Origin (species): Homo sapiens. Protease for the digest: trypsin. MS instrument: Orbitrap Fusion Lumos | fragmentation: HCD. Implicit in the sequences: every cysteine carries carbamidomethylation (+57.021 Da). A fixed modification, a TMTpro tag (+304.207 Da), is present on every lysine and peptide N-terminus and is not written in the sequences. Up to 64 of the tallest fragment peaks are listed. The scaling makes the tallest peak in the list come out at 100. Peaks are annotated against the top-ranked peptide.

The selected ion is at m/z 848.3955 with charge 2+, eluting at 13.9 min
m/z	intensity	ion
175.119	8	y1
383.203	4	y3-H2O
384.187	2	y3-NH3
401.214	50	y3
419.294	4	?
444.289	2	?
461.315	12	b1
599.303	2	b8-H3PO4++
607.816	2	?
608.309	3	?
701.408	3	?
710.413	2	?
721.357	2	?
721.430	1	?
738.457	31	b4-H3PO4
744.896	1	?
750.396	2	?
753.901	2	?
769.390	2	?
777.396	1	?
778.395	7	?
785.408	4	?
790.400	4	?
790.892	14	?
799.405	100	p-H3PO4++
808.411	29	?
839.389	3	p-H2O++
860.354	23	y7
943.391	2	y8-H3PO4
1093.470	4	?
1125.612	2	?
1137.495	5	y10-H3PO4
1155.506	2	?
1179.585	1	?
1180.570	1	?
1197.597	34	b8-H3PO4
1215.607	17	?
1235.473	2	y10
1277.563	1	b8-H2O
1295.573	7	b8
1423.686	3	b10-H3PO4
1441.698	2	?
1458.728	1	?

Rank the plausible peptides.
{"RPPT(+79.97)PCSDPER": 0.99}

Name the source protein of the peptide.
HIRA-interacting protein 3 (HIRIP3, Q9BW71), residues 81 to 91.

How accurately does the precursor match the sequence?
The deviation from the calculated m/z of 848.3959 is -0.5 ppm.

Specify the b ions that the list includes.
b1 and b8.

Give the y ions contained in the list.
y1, y3, y7 and y10.